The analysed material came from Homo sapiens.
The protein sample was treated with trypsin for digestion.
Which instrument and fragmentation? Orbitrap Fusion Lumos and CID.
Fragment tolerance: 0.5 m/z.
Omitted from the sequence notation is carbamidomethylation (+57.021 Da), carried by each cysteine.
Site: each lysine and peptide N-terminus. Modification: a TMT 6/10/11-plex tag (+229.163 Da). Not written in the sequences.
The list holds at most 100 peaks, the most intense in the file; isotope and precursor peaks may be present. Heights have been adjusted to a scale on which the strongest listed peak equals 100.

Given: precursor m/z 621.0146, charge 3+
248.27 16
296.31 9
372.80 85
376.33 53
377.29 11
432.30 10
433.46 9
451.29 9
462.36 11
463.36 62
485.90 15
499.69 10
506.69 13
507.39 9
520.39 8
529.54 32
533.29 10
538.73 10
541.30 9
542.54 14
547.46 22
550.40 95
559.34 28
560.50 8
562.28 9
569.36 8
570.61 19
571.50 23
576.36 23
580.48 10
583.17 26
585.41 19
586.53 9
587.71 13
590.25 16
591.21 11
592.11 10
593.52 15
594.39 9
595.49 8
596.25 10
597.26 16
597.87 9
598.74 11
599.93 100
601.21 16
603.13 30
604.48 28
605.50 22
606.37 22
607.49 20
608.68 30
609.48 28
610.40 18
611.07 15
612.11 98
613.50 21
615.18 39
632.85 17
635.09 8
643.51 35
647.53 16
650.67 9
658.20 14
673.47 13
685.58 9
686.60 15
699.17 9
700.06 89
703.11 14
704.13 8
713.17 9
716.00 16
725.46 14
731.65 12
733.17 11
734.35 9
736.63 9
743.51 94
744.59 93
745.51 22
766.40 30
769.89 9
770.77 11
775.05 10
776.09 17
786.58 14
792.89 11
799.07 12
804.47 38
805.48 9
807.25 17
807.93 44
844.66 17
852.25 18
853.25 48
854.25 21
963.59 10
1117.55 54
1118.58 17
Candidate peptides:
1. AVFPCPSEPALSK (confidence 99%)
Modified residues: only the fixed ones
Formula: C79[13C]8H139N17[15N]2O23S
Mass error: -0.1 ppm
Explained intensity: 36%
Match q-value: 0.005
Source protein: DNA-directed RNA polymerase III subunit RPC1 (POLR3A, O14802)
Taxon: Homo sapiens
Stretches of unproven order: A1-V2, P4-C5, S7-E8
Peak annotations:
372.80 → y(5)++
376.33 → y(1)
377.29 → y(1) isotope
451.29 → b(6)++
463.36 → y(2)
529.54 → y(8)++
547.46 → b(3)
550.40 → b(8)-H2O++
559.34 → b(8)++ or y(3)-NH3
576.36 → y(3)
615.18 → precursor-H2O+++
643.51 → b(10)++
647.53 → y(4)
700.06 → b(11)++
731.65 → y(11)++
743.51 → b(12)++
804.47 → b(5)
805.48 → b(5) isotope
1117.55 → b(8)
1118.58 → b(8) isotope